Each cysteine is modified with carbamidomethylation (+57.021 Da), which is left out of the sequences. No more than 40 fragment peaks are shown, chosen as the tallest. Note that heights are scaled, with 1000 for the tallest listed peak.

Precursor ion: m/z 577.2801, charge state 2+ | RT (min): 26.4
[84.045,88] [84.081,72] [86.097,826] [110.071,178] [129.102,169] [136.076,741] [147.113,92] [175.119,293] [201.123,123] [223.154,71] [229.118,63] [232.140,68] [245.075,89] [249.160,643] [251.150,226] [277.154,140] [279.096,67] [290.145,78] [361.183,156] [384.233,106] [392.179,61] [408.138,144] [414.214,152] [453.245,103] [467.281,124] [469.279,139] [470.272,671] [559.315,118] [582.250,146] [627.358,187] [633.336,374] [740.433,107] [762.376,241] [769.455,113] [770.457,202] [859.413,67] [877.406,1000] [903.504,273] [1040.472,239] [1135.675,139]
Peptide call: IYN(deam)EYPPTR, 0.99
Mods: deamidation on N3; Elemental formula: C53H76N12O17; Theoretical neutral mass: 1152.5451 Da; Error: +0.4 ppm; Intensity explained: 64%; Bonds covered: 6 of 8; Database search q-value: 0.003; Residues the ladder does not order: P6-T8
Fragment assignments:
m/z 84.045: imm(E-H2O)
m/z 86.097: imm(L/I)
m/z 136.076: imm(Y)
m/z 175.119: y1
m/z 245.075: int N(deam)E
m/z 249.160: a2
m/z 277.154: b2
m/z 279.096: int YN(deam)
m/z 392.179: b3
m/z 408.138: int YN(deam)E
m/z 453.245: y4-NH3
m/z 470.272: y4
m/z 633.336: y5
m/z 762.376: y6
m/z 877.406: y7
m/z 1040.472: y8

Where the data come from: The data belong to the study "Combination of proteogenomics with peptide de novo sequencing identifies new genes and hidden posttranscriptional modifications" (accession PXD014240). Taxon: Sordaria macrospora. Cleavage enzyme: trypsin.